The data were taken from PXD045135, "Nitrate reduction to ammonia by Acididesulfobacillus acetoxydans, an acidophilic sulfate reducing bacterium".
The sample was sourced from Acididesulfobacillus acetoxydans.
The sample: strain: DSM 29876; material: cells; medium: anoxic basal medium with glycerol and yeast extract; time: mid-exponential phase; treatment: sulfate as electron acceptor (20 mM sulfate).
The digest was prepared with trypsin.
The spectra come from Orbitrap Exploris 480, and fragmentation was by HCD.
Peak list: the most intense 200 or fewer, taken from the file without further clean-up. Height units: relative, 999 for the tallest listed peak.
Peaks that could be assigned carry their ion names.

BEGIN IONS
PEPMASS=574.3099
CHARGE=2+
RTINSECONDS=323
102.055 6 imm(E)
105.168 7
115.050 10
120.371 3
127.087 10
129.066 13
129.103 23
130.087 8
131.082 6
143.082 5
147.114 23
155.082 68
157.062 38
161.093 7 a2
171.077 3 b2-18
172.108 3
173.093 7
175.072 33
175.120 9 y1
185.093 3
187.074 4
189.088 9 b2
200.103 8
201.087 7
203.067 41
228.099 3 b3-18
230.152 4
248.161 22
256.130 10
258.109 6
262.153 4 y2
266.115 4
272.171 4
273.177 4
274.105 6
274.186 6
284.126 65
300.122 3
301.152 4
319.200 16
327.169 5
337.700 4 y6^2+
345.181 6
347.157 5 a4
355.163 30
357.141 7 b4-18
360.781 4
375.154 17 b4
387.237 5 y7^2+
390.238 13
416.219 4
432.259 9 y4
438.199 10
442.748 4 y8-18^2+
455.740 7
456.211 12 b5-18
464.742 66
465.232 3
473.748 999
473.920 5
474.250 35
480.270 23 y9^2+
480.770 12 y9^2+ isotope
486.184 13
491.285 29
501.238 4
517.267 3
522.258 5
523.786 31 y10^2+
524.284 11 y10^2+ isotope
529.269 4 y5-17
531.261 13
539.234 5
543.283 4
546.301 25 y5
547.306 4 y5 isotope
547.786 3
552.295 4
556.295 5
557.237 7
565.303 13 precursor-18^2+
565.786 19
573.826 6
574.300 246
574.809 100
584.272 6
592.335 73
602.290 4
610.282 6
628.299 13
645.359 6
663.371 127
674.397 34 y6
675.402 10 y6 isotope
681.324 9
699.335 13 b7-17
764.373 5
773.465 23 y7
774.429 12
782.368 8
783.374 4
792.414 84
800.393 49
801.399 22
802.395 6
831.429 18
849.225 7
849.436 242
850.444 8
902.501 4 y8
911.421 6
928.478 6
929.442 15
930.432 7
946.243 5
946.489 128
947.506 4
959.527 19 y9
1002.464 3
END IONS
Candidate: TSGEVKNGLSR (very likely)
Mass error: +5.2 ppm | Matched intensity: 10% | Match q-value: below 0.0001 | Species: Acididesulfobacillus acetoxydans